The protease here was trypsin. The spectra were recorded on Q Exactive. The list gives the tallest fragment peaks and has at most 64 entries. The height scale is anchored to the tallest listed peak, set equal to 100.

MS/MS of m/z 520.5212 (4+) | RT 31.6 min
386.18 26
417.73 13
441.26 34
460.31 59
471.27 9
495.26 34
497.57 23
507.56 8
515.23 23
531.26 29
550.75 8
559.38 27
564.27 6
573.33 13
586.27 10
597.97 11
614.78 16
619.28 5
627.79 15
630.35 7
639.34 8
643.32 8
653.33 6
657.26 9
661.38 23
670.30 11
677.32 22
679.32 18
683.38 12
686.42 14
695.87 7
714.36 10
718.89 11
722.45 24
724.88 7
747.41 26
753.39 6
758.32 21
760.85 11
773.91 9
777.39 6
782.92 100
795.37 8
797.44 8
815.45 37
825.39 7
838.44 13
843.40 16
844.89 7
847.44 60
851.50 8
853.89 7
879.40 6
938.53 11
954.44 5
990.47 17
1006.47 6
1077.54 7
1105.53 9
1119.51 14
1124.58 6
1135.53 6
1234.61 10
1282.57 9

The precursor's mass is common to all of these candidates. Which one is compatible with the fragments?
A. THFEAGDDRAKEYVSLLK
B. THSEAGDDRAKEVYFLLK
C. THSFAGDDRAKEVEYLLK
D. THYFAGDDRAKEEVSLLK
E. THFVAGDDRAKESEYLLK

(A)

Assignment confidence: confident
What each peak is:
* 460.31 = y4
* 559.38 = y5
* 722.45 = y6
* 661.38 = y11++
* 441.26 = y11+++
* 718.89 = y12++
* 747.41 = y13++
* 782.92 = y14++
* 847.44 = y15++
* 495.26 = y17++++
* 386.18 = b3
* 515.23 = b4
* 586.27 = b5
* 758.32 = b7
* 550.75 = b10++
* 614.78 = b11++
* 679.32 = b12++
* 760.85 = b13++
* 507.56 = b13+++
* 853.89 = b15++
* 417.73 = y7-NH3++
* 773.91 = y14-H2O++
* 838.44 = y15-H2O++
* 670.30 = b12-H2O++
* 844.89 = b15-H2O++
* 471.27 = DRAK internal